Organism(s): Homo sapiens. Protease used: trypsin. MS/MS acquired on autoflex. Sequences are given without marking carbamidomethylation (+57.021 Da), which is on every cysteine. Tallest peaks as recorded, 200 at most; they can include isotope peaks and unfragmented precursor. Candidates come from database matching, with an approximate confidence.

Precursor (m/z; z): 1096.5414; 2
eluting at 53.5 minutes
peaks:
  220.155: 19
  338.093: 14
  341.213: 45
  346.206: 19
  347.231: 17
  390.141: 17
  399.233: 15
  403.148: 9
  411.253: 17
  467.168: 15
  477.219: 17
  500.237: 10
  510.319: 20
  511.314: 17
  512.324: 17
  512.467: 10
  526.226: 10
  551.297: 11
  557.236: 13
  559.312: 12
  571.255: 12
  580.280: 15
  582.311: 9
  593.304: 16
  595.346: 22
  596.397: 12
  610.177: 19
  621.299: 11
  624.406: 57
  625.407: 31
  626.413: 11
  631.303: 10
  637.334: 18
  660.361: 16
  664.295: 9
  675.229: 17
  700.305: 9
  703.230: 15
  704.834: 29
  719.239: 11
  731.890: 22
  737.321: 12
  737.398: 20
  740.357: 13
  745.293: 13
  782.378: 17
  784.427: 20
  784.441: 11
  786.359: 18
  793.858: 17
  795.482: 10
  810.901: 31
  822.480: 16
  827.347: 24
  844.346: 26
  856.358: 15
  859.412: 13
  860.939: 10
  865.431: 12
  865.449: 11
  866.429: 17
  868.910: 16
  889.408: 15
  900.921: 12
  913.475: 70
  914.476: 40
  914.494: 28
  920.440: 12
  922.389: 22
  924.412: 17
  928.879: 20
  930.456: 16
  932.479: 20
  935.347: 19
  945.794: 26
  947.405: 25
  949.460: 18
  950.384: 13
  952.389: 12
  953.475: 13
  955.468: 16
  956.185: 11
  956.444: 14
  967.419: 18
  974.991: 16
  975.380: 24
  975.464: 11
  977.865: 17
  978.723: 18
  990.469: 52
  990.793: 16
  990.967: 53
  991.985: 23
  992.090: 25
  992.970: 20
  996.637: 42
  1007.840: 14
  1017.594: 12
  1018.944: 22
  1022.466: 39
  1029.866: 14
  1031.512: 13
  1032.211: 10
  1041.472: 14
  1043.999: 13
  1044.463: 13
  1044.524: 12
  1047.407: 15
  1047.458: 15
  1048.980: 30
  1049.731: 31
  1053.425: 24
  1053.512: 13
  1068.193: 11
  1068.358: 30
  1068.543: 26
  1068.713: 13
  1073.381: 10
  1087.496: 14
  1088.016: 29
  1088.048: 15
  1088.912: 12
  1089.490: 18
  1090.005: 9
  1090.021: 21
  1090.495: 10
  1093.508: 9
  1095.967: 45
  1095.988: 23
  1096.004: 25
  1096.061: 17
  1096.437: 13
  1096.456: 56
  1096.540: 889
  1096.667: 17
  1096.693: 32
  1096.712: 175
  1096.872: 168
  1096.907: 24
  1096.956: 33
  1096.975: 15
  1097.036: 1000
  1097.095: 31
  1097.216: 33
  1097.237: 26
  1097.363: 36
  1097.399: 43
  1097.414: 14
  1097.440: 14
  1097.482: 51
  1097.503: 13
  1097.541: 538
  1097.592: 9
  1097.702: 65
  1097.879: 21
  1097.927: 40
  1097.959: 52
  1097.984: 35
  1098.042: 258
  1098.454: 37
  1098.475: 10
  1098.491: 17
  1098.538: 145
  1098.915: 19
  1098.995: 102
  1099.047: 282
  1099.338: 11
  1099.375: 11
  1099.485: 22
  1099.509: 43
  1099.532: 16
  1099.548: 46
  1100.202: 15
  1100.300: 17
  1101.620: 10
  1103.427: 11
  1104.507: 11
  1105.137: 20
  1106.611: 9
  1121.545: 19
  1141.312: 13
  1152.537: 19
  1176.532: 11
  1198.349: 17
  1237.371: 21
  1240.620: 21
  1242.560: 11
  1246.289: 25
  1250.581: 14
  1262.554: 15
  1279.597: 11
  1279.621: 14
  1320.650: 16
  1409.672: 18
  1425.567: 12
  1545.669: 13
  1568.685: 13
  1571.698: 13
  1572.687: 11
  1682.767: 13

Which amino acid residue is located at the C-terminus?
Residue: lysine (K).

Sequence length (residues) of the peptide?
19 residues in total.

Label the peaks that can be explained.
341.213 b3
346.206 y3
511.314 b5
624.406 b6
625.407 b6 isotope
626.413 b6 2nd isotope
631.303 y11-H2O 2+
637.334 y5
704.834 y12 2+
784.427 b7
865.431 y7
913.475 b8
914.476 b8 isotope
990.469 y17 2+
990.967 y17 2+ isotope
1053.512 y9
1088.048 precursor-NH3 2+
1096.540 precursor 2+
1121.545 b10-H2O
1240.620 b11
1279.621 y11
1568.685 y13

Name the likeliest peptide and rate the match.
1) IVQLGLCEPETSEVYQQAK [99%]

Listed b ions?
b3, b5, b6, b7, b8 and b11.

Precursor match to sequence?
Error in ppm: -6.8 (calculated m/z 1096.5488).

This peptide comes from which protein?
Apoptotic protease-activating factor 1 (APAF1, O14727), residues 563 to 581.